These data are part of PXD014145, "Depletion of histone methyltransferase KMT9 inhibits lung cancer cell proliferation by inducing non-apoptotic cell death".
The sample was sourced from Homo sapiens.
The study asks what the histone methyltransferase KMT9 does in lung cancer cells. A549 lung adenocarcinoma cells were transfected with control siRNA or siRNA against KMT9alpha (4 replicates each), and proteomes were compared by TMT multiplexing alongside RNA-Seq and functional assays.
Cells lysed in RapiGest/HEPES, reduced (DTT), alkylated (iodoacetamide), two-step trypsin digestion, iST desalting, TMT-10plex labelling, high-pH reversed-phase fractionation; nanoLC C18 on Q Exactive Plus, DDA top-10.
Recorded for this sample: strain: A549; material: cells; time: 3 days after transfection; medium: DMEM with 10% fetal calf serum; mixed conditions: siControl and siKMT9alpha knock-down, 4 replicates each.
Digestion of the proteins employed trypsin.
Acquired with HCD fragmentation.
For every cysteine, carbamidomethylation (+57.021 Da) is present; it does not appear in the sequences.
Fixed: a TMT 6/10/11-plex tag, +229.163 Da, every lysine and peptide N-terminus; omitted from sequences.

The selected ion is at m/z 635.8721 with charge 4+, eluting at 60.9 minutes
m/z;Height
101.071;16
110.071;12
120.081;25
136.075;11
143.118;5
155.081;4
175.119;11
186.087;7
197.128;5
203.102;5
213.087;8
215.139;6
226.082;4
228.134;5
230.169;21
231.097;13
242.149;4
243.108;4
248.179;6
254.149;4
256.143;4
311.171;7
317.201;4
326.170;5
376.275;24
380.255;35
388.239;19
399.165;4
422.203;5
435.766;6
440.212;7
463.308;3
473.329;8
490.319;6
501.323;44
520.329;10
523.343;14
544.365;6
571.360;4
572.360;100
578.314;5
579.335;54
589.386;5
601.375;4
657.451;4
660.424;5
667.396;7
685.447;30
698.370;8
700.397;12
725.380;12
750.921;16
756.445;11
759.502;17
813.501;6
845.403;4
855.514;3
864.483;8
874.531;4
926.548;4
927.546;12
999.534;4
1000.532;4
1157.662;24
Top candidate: SAIAIQGGLTELPWDGGLKR
Probability: 99%
Could also be: none in contention
Modifications: only the fixed ones
Molecular formula: C109[13C]8H192N28[15N]2O32
Error: +2.6 ppm
Intensity explained: 68%
Backbone bonds with an ion: 13 of 19
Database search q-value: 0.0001
Protein: Glycerol-3-phosphate acyltransferase 3 (GPAT3, Q53EU6)
Residues: 389-408
Organism: Homo sapiens
Neutral mass: 2539.459 Da
Assigned peaks: imm. Q = 101.071 | y(1) = 175.119 | int. QG = 186.087 | int. LT-H2O = 197.128 | int. TE-CO = 203.102 | int. TE-H2O = 213.087 | int. LT = 215.139 | int. GGL = 228.134 | tag ion = 230.169 | int. TE = 231.097 | int. IQ = 242.149 | int. QGG = 243.108 | b(1) = 317.201 | y(5)++ = 380.255 | b(2) = 388.239 | int. PWD = 399.165 | a(3) = 473.329 | b(3) = 501.323 | a(4) = 544.365 | b(4) = 572.360 | y(8)++ = 579.335 | a(5) = 657.451 | b(5) = 685.447 | y(10)++ = 700.397 | y(11)++ = 750.921 | y(5) = 759.502 | b(6) = 813.501 | y(14)++ = 864.483 | y(6) = 874.531 | b(8) = 927.546 | y(8) = 1157.662